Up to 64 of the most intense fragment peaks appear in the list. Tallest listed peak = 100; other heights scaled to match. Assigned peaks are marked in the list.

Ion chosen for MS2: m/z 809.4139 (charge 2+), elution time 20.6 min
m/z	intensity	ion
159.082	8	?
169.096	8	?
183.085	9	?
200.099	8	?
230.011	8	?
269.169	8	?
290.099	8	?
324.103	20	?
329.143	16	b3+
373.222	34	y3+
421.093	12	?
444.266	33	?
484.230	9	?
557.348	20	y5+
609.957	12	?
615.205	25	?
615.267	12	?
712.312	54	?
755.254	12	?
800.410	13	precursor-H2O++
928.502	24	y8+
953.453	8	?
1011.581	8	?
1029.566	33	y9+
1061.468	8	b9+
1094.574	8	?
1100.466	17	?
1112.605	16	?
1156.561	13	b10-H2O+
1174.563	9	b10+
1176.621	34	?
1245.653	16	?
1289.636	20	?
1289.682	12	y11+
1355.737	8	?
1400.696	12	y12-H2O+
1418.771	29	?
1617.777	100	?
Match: AQEIM(ox)TELEIAPTR, fairly confident
PTMs: oxidation on M5; Monoisotopic mass: 1616.8080 Da; Bond coverage: 6 of 13; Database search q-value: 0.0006; Measured neutral mass: 1616.813 Da; Order taken from the database: A1-E3, I4-M5, E7-E9, P12-R14

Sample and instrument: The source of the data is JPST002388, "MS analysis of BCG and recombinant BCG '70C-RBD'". Conditions of this sample: organism: Mycobacterium bovis BCG; medium: Sauton medium; extract: SDS-PAGE gel band, in-gel trypsin digest. Enzymatic digestion was performed using trypsin. Spectra were acquired on TripleTOF 5600.